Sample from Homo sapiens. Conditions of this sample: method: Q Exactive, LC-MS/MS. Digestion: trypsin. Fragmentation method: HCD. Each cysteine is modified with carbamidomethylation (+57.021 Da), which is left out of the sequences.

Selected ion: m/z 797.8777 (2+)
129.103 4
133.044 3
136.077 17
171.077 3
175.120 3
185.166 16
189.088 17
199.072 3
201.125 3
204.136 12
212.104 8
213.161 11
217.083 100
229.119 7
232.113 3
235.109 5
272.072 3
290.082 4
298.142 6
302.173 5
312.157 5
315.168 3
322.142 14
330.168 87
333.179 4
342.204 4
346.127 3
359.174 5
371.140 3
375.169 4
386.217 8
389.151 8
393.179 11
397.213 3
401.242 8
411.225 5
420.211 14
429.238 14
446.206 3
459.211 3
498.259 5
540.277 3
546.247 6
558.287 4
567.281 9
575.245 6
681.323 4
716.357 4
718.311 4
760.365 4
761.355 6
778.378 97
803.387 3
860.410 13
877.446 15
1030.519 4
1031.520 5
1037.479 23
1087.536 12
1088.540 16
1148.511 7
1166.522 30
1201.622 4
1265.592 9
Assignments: 204.136: y2 +GK | 333.179: y3 +E | 420.211: y4 +S | 567.281: y5 +F | 681.323: y6 +N | 778.378: y7 +P | 877.446: y8 +V | 1037.479: y9 +C | 1166.522: y10 +E | 1265.592: y11 +V | 217.083: b2 +SQ[Deamidated] | 330.168: b3 +L | 429.238: b4 +V | 718.311: b6 +EC | 129.103: y1-H2O | 315.168: y3-H2O | 760.365: y7-H2O | 761.355: y7-NH3 | 1148.511: y10-H2O | 199.072: b2-H2O | 312.157: b3-H2O | 411.225: b4-H2O | 189.088: a2 | 302.173: a3 | 401.242: a4 | 185.166: internal-LV-CO | 201.125: internal-VE-CO | 212.104: internal-PN | 213.161: internal-LV | 229.119: internal-VE | 235.109: internal-FS | 272.072: internal-EC-H2O | 290.082: internal-EC | 342.204: internal-Q[Deamidated]LV | 359.174: internal-PNF | 371.140: internal-VEC-H2O | 389.151: internal-VEC | 446.206: internal-PNFS | 133.044: immonium C(cam)
Best match: SQ[Deamidated]LVECVPNFSEGK
Certainty: 99%
Alternative assignments: -
Mods: deamidation on Q2 | Formula: C68H107N17O25S | Error: +4.0 ppm | Matched intensity: 78% | Cleavages seen: 11 of 13 | From protein: Formimidoyltransferase-cyclodeaminase (FTCD, O95954) | Location: 2-15 | Taxon: Homo sapiens | Measured neutral mass: 1593.741 Da | Order taken from the database: S1-Q2, G13-K14
Another precursor seems to contribute: SAYALGGLGSGICPNR [z=2] - 175.120: y1 | 322.142: b3 | 386.217: y3 | 393.179: b4 | 546.247: y4 | 716.357: y6 | 803.387: y7 | 860.410: y8 | 1030.519: y10 | 1087.536: y11